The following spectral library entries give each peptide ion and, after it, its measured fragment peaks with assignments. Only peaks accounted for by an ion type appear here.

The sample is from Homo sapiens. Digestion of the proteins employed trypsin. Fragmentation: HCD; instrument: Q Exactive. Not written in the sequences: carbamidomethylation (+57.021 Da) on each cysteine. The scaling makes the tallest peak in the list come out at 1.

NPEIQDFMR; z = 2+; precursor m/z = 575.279
84.046 / 0.20 "imm E-H2O" | 86.098 / 1.00 "imm L/I" | 101.073 / 0.14 "imm Q" | 102.056 / 0.23 "imm E" | 120.082 / 0.14 "imm F"
175.121 / 0.18 "y1" | 184.112 / 0.07 "a2" | 195.079 / 0.14 "b2-NH3" | 212.105 / 0.16 "b2" | 227.106 / 0.14 "internal PE"
324.123 / 0.10 "b3-NH3" | 341.145 / 0.10 "b3" | 453.235 / 0.17 "y3" | 518.256 / 0.20 "y8 2+" | 568.264 / 0.19 "y4"
679.293 / 0.09 "y5-NH3" | 696.324 / 0.32 "y5" | 809.408 / 0.38 "y6" | 920.446 / 0.11 "y7-H2O" | 938.455 / 0.17 "y7"
Conf.: 0.99

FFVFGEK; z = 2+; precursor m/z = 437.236
72.082 / 0.29 "imm V" | 84.045 / 0.03 "imm E-H2O" | 84.082 / 0.11 "imm K-NH3" | 102.056 / 0.03 "imm E" | 120.082 / 1.00 "imm F"
129.104 / 0.21 "y1-H2O" | 130.087 / 0.04 "y1-NH3" | 147.115 / 0.11 "y1" | 258.145 / 0.04 "y2-H2O" | 267.152 / 0.26 "a2"
276.162 / 0.03 "y2" | 295.148 / 0.07 "b2" | 333.179 / 0.09 "y3" | 480.251 / 0.14 "y4" | 579.318 / 0.19 "y5"
726.383 / 0.06 "y6"
Conf.: 0.99

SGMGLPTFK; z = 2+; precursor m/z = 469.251
70.066 / 0.20 "imm P" | 74.061 / 0.10 "imm T" | 84.082 / 0.23 "imm K-NH3" | 86.098 / 0.57 "imm L/I" | 104.054 / 1.00 "imm M"
117.067 / 0.14 "a2" | 120.082 / 0.24 "imm F" | 129.104 / 0.18 "y1-H2O" | 130.088 / 0.09 "y1-NH3" | 145.063 / 0.18 "b2"
147.115 / 0.20 "y1" | 171.116 / 0.05 "internal GL" | 199.112 / 0.05 "internal PT" | 294.186 / 0.15 "y2" | 333.129 / 0.05 "b4"
474.275 / 0.07 "y4-H2O" | 492.288 / 0.53 "y4" | 605.375 / 0.05 "y5" | 662.394 / 0.47 "y6" | 793.430 / 0.09 "y7"
850.458 / 0.05 "y8"
Conf.: 0.99